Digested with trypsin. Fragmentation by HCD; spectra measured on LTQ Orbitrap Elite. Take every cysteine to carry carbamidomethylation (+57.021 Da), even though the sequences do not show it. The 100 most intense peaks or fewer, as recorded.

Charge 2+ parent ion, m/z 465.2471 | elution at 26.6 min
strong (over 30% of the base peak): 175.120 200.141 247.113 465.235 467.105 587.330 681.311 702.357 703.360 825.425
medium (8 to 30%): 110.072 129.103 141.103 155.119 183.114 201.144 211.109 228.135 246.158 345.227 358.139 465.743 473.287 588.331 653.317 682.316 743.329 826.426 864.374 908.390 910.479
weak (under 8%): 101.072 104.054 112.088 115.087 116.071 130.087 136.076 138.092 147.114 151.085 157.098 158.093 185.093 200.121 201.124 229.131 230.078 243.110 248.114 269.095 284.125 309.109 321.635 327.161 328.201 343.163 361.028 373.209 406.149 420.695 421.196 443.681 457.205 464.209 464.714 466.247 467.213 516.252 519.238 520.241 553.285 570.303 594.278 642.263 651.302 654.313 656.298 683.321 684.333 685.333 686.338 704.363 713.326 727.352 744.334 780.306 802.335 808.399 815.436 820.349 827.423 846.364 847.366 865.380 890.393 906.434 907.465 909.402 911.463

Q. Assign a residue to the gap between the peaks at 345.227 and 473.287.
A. Peak-to-peak difference 128.060; matches glutamine (Q), residue mass 128.059.

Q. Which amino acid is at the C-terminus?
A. Arginine (R).

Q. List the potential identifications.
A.
#1 NLDNQVAR (prob. 0.99)

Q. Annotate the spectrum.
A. y1 +R at 175.12, y2 +A at 246.16, y3 +V at 345.23, y4 +Q at 473.29, y5 +N at 587.33, y6 +D at 702.36, y7 +L at 815.44, b2 +NL at 228.14, b3 +D at 343.16, b4 +N at 457.21, b6 +QV at 684.33, y1-NH3 at 158.09, y2-NH3 at 229.13, y3-NH3 at 328.20, y5-NH3 at 570.30, y6-NH3 at 685.33, b2-NH3 at 211.11, a2 at 200.14, DNQ internal at 358.14, imm(Q) at 101.07, imm(R-NH3) at 112.09, a2 iso1 at 201.14, y5 iso1 at 588.33, y6-NH3 iso1 at 686.34, y6 iso1 at 703.36, y6 iso2 at 704.36

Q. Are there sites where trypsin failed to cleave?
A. It has none.

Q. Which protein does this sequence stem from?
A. 4-hydroxybenzoate polyprenyltransferase, mitochondrial (COQ2, A0A1D8PU83), residues 125 to 132.